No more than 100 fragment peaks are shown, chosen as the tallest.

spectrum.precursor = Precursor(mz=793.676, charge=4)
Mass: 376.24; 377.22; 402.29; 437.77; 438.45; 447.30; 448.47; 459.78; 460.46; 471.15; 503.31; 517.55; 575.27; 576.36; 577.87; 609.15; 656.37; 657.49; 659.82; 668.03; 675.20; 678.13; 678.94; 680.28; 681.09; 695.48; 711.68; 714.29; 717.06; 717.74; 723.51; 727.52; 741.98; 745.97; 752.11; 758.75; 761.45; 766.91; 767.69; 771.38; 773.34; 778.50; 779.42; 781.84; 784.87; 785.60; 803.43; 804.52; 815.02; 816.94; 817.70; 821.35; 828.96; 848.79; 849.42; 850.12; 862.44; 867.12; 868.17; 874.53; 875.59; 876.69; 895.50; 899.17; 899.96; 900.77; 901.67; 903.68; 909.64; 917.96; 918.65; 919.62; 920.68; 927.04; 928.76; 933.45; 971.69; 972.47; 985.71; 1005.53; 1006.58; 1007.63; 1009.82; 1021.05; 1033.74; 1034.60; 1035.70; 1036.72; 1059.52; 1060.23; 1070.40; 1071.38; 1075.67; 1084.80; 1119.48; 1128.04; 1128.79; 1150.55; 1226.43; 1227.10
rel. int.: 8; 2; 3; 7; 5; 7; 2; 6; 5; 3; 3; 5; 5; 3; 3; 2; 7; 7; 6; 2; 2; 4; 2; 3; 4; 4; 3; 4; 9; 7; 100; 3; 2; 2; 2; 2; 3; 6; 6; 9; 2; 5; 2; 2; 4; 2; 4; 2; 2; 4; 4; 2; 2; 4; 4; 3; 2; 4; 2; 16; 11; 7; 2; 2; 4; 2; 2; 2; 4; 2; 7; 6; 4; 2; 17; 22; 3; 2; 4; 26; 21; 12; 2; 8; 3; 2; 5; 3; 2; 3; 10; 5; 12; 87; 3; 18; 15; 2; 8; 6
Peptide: [TMT6plex]-VIDVFAMPQSGTGVSVEAVDPVFQAK[TMT6plex], carrying a sodium ion in place of a proton (+21.982 Da) at an undetermined site (90%)
Protein: 26S proteasome non-ATPase regulatory subunit 14 (PSMD14, O00487) | Species: Homo sapiens | Measured neutral mass: 3170.675 Da
Labelled peaks: [(376.24, "y1"), (377.22, "y1 13C"), (447.30, "y2"), (448.47, "y2 13C"), (575.27, "y3"), (576.36, "y3 13C"), (656.37, "b4"), (771.38, "y12++"), (874.53, "b6"), (875.59, "b6 13C"), (1005.53, "b7"), (1006.58, "b7 13C"), (1070.40, "b19++"), (1128.04, "b20++")]

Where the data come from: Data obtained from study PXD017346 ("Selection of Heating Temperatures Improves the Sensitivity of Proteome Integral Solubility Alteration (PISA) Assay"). The material is from Homo sapiens. The sample: material: cell line lysate. The protein sample was treated with trypsin for digestion. Instrument: Orbitrap Fusion; fragmentation: CID. MS2 resolution: low (0.5 m/z tolerance).